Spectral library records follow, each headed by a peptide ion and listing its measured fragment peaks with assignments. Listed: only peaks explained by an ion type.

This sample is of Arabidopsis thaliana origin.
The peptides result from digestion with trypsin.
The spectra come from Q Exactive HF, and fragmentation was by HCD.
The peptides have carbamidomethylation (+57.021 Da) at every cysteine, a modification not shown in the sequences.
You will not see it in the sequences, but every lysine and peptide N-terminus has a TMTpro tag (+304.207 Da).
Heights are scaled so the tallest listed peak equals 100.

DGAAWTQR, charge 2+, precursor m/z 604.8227
112.087 12 imm(R-17)
158.092 12 y1-17
159.092 30 imm(W)
175.119 88 y1
286.151 13 y2-17
303.178 10 y2
305.214 97 cleaved tag
387.200 12 y3-17
404.223 7 y3
420.242 18 b1
548.301 21 b3
619.337 41 b4
789.400 100 y7
Probability: 0.99

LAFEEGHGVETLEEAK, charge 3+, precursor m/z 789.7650
110.072 90 imm(H)
120.081 28 imm(F)
305.214 42 cleaved tag
451.319 94 y1
522.356 47 y2
544.789 41 b7^2
573.297 100 b8^2
622.836 33 b9^2
636.403 20 b3
687.352 29 b10^2
728.870 28 b11-18^2
765.451 55 b4
780.449 32 y4
951.516 44 b6
1106.583 21 y7-17
1123.636 26 y7
Probability: 0.99

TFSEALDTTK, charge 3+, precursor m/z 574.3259
102.055 31 imm(E)
120.081 18 imm(F)
157.134 9 internal-AL-28
185.129 7 internal-AL
189.087 6 internal-SE-28
199.072 20 internal-SE-18
201.124 4 internal-LD-28
217.082 16 internal-SE
229.119 8 internal-LD
300.155 6 internal-ALD
305.214 22 cleaved tag
375.720 4 y4-18^2
406.262 27 b1
451.320 95 y1
525.337 5 a2
535.321 4 b2-18
552.368 52 y2
553.330 35 b2
612.367 5 a3
622.352 33 b3-18
640.363 36 b3
653.415 22 y3
741.409 18 a4
750.432 13 y4-18
751.387 10 b4-18
768.448 20 y4
769.404 100 b4
812.446 10 a5
822.432 4 b5-18
840.442 69 b5
Probability: 0.99

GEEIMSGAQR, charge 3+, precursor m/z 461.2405
101.071 6 imm(Q)
102.055 50 imm(E)
104.053 22 imm(M)
112.087 6 imm(R-17)
158.093 9 y1-17
175.119 44 y1
198.087 6 internal-SGA-18
216.098 12 internal-SGA
286.151 7 y2-17
305.214 30 cleaved tag
362.236 100 b1
431.236 14 y4
446.217 6 y8^2
491.279 22 b2
518.269 44 y5
592.327 16 a3
620.321 61 b3
649.309 22 y6
705.409 5 a4
733.405 14 b4
Probability: 0.99

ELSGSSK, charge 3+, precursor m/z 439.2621
102.055 4 imm(E)
117.066 7 internal-SG-28
145.061 8 internal-SG
260.675 4 y2-18^2
269.680 4 y2^2
305.214 36 cleaved tag
406.262 14 a1
433.250 3 y6-17^2
434.257 85 b1
451.320 100 y1
519.347 7 a2
520.343 4 y2-18
538.352 24 y2
547.342 27 b2
606.378 3 a3
616.363 5 b3-18
625.384 4 y3
634.373 9 b3
682.405 3 y4
691.394 10 b4
Probability: 0.99